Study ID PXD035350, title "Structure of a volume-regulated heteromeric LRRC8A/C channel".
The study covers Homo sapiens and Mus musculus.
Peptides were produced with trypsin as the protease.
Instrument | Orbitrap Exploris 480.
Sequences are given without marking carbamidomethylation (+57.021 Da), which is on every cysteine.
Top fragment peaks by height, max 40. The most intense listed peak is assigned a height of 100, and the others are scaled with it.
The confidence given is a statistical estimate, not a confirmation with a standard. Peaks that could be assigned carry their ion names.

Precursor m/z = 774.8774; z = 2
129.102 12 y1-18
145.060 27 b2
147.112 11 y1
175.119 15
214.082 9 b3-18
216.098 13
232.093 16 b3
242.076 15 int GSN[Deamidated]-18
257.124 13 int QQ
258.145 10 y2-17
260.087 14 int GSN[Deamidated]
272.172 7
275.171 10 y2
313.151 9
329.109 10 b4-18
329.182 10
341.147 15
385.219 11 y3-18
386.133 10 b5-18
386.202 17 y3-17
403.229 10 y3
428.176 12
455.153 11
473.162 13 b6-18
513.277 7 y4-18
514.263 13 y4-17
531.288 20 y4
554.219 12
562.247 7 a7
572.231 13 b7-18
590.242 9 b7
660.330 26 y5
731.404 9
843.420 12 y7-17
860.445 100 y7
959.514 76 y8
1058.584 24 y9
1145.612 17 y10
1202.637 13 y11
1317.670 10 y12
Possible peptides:
#1 SGSN[Deamidated]GSVVSLEQQQK [near certain, 99%]
Modified residues: deamidation on N4
Chemical formula: C62H105N19O27
Calculated monoisotopic mass: 1547.7427 Da
Observed mass: 1547.740 Da